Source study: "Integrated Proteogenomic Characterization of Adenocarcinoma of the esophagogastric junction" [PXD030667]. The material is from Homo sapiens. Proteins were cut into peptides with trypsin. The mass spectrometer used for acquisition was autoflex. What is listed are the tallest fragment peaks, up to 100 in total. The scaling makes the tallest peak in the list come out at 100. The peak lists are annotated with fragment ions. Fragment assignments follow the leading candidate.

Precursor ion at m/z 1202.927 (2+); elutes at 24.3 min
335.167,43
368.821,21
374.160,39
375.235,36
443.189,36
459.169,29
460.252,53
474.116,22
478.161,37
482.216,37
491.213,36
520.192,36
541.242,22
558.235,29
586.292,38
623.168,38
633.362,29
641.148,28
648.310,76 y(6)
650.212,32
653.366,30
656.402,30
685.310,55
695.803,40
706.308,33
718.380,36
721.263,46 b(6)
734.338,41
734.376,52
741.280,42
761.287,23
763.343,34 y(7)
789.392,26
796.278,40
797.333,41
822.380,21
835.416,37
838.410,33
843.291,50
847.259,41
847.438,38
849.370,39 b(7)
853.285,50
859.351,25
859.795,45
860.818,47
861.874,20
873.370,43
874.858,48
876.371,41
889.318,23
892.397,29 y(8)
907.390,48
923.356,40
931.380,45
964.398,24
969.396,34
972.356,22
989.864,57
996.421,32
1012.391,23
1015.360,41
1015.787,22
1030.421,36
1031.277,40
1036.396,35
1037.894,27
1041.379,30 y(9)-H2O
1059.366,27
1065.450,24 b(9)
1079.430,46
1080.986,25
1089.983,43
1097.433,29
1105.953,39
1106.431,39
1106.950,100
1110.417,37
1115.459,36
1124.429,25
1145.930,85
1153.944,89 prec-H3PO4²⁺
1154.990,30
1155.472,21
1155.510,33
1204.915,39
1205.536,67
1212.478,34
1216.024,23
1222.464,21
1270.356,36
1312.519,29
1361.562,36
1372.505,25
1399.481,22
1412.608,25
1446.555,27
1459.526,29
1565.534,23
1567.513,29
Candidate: FAEDEEKSENS(ph)S(ph)EDGDITDK (confidence 0.50); FAEDEEKS(ph)ENSS(ph)EDGDITDK (confidence 0.30); FAEDEEKS(ph)ENS(ph)SEDGDITDK (confidence 0.05)
Protein: Nucleolar MIF4G domain-containing protein 1 (NOM1, Q5C9Z4); Location: 310-329; Taxon: Homo sapiens; Neutral mass: 2403.839 Da